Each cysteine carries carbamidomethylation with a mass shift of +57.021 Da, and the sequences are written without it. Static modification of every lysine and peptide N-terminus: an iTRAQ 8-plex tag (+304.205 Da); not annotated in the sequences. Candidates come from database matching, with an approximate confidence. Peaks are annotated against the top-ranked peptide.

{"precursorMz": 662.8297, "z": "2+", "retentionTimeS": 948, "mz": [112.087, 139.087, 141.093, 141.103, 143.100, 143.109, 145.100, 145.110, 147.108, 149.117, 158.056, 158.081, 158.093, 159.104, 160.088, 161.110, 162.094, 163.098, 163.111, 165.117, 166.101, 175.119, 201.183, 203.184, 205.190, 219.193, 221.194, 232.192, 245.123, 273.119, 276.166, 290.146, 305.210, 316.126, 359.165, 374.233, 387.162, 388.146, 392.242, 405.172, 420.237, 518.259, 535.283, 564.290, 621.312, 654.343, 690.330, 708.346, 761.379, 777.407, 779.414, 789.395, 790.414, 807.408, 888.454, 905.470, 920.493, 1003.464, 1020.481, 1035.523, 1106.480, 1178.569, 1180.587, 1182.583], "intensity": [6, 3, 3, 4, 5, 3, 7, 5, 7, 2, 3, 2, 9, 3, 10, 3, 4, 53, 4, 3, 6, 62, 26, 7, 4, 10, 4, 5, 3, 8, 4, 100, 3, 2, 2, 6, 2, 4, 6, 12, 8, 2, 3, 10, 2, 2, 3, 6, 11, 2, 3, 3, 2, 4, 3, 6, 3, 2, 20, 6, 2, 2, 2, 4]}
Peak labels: 112.087 = imm R-NH3; 158.093 = y1-NH3; 175.119 = y1; 273.119 = y2-NH3; 290.146 = y2; 305.210 = intact tag; 387.162 = y3-H2O; 388.146 = y3-NH3; 392.242 = b1; 405.172 = y3; 518.259 = y4; 564.290 = b3; 621.312 = b4; 690.330 = b5-H2O; 708.346 = b5; 761.379 = y7; 779.414 = a6; 789.395 = b6-H2O; 807.408 = b6; 920.493 = b7; 1035.523 = b8
Sequences that fit:
1. SGDGSVLDDR, probability 99%
PTMs: only the fixed ones
Molecular formula: C46[13C]7H89N16[15N]O22
Monoisotopic mass: 1323.6573 Da
Matched intensity: 51%
Bond coverage: 8 of 9
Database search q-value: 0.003
Organism: Microcystis aeruginosa
Observed mass: 1323.645 Da
Peptide ends: one end was not made by the enzyme

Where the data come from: The specimen is from Microcystis aeruginosa. The sample: strain: FACHB-905; material: cells; medium: BG-11 with varied phosphorus; time: 7 days; mixed conditions: phosphorus 5.4 mg/L (2 replicates), 0.054 mg/L (3 replicates), 0 mg/L (3 replicates); fraction: SCX fraction 5. Proteins were cut into peptides with trypsin. Mass spectrometer: Q Exactive HF. Fragmentation method: HCD.